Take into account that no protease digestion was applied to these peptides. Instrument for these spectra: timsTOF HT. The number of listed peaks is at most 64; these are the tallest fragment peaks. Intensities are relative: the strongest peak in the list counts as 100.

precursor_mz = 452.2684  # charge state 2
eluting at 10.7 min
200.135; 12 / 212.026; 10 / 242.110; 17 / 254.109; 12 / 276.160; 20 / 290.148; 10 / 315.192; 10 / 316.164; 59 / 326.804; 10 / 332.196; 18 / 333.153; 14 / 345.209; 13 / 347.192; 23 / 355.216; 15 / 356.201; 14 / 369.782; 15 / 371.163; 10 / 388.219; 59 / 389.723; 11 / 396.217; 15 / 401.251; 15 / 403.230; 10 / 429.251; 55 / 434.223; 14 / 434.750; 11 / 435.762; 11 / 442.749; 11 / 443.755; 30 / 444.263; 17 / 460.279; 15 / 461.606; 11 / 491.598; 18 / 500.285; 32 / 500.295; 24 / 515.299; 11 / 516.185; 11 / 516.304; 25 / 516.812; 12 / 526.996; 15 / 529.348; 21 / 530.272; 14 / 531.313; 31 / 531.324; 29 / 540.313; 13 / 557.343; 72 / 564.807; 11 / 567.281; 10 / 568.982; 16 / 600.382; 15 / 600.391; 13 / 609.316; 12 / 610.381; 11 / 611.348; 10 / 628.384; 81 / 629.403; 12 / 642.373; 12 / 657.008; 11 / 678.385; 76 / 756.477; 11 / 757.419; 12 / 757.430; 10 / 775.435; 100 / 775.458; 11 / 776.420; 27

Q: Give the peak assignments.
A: 276.16 y2 +KE, 347.19 y3 +A, 460.28 y4 +I, 531.31 y5 +A, 678.39 y6 +F, 775.44 y7 +P, 388.22 y7++, 444.26 b4, 557.34 b5 +I, 628.38 b6 +A, 756.48 b7 +K, 757.42 y7-H2O, 355.22 b3-H2O, 356.20 b3-NH3, 540.31 b5-NH3, 610.38 b6-H2O, 611.35 b6-NH3, 529.35 a5, 600.39 a6, 443.76 p-NH3++, 316.16 internal-PFA, 332.20 internal-FAI, 429.25 internal-PFAI, 500.29 internal-PFAIA

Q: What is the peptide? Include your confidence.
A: {"KPFAIAKE": "high, 99%"}

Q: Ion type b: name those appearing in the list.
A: b4, b5, b6 and b7.